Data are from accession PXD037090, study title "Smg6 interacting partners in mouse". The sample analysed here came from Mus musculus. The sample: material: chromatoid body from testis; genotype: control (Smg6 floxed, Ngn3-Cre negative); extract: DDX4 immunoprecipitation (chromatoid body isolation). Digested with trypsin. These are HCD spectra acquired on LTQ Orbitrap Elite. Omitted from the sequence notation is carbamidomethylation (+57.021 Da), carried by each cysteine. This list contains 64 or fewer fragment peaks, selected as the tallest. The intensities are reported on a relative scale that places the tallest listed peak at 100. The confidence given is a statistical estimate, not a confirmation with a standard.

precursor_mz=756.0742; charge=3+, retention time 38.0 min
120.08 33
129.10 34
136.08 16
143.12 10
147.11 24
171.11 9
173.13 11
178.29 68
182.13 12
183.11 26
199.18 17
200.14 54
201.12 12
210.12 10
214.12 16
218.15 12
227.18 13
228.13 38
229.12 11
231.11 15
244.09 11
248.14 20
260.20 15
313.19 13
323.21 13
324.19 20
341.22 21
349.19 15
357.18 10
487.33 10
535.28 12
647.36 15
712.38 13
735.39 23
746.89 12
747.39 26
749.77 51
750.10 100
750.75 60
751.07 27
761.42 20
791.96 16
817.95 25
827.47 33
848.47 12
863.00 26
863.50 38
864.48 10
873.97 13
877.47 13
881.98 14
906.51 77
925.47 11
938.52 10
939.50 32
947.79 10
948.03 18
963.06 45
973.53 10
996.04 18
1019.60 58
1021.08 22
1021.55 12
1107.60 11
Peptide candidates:
1. QFIDQLVESVMKLCLIMAK (0.99)
Molecular formula: C101H172N24O28S3
Precursor mass error: +3.2 ppm
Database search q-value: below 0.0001
Measured neutral mass: 2265.201 Da
Peak identities: y2-H2O+ at 200.14; y1-H2O+ at 129.10; imm. F at 120.08; y16++ at 939.50; y14++ at 817.95; y1+ at 147.11; y6+ at 735.39; a2+ at 248.14; y13++ at 761.42; y17++ at 996.04; y11++ at 647.36; y3+ at 349.19; y15++ at 881.98; y2+ at 218.15; y7+ at 848.47; y2-NH3+ at 201.12; y9+ at 1107.60